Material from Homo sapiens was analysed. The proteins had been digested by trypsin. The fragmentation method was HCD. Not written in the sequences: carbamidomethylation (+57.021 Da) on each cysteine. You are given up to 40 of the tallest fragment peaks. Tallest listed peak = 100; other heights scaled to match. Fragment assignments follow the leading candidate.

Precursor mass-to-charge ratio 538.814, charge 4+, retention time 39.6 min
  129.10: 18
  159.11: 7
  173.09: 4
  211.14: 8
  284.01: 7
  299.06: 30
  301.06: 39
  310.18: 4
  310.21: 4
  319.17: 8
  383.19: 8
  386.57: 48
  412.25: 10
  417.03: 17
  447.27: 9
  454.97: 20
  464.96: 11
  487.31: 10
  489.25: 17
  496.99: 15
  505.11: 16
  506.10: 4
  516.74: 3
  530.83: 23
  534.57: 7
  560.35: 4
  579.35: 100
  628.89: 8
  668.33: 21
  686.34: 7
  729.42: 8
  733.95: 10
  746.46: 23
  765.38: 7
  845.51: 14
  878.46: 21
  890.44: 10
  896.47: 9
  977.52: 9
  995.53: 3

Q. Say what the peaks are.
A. a2 = 173.09, IP internal = 211.14, PLV internal = 310.21, y3 = 319.17, b7-H2O++ = 383.19, y11+++ = 386.57, VPSK internal = 412.25, y4 = 447.27, y9++ = 487.31, y10++ = 530.83, parent-NH3++++ = 534.57, y5 = 560.35, y11++ = 579.35, y12++ = 628.89, b6-H2O = 668.33, b6 = 686.34, y7-NH3 = 729.42, y14++ = 733.95, y7 = 746.46, b7-H2O = 765.38, y8 = 845.51, b8-H2O = 878.46, b8 = 896.47, b9-H2O = 977.52, b9 = 995.53

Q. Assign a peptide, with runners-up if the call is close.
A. EAEDKIPLVPSKVSVIKGSR
Probability correct: 99%
Competing matches: none

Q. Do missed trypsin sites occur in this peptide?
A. 3 (after K5, K12 and K17).

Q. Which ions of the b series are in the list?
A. b6, b8 and b9.

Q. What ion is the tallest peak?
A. The annotation at m/z 579.35 is y11++, which stands for the last 11 residues (PSKVSVIKGSR), charge 2+.

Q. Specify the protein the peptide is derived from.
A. DNA-binding protein RFX5 (RFX5, P48382), residues 553 to 572.